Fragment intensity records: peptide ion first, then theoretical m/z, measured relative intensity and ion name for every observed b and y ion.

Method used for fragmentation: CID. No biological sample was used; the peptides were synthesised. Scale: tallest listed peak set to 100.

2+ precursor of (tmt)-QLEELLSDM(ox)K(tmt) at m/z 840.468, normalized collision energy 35
358.229 15 b1
376.276 26 y1
471.313 6 b2
523.311 37 y2
600.355 33 b3
638.338 9 y3
661.857 22 y9++
725.370 36 y4
729.398 52 b4
842.482 14 b5
951.538 12 y6
955.566 33 b6
1042.598 7 b7
1080.581 21 y7
1157.625 100 b8
1209.623 14 y8
1304.661 4 b9
1322.708 10 y9

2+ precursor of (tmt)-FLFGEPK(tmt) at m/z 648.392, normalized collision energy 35
376.276 8 y1
377.239 32 b1
473.328 100 y2
490.323 36 b2
602.371 4 y3
637.391 22 b3
659.393 23 y4
694.413 9 b4
806.461 39 y5
823.455 68 b5
919.545 29 y6
920.508 12 b6

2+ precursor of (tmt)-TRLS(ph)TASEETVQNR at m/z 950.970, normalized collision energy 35
289.162 3 y2
331.218 14 b1
417.220 22 y3
438.215 7 y7++
481.731 2 y8++
487.319 37 b2
513.763 6 b7++
516.289 22 y4
517.249 11 y9++
578.284 2 b8++
600.403 41 b3
617.337 85 y5
651.272 3 y11++
693.329 4 b10++
742.863 12 b11++
746.379 100 y6
767.401 8 b4
785.865 85 y13++
806.893 24 b12++
863.914 28 b13++
868.449 11 b5
875.422 85 y7
939.486 10 b6
962.454 35 y8
1026.518 3 b7
1033.491 73 y9
1134.539 93 y10
1155.561 27 b8
1284.603 34 b9
1301.537 17 y11
1385.651 5 b10
1414.621 10 y12
1484.719 10 b11
1570.722 2 y13
1612.778 10 b12
1726.821 16 b13

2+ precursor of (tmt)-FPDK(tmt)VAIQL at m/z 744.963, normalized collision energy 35
377.239 25 b1
474.291 9 b2
523.326 18 b5++
556.847 2 y8++
558.845 70 b6++
589.318 50 b3
615.387 76 b7++
679.416 100 b8++
900.608 48 y6
946.576 2 b4
1015.635 2 y7
1045.645 4 b5
1112.688 55 y8
1116.682 7 b6
1229.766 10 b7

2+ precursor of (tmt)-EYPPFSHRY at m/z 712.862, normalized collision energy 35
338.182 3 y2
359.213 48 b1
452.227 4 y7++
475.241 6 y3
522.276 67 b2
533.759 2 y8++
544.274 6 b7++
562.273 7 y4
619.329 8 b3
622.325 43 b8++
806.394 14 y6
863.450 12 b5
903.447 100 y7
950.482 15 b6
1066.510 42 y8
1087.541 8 b7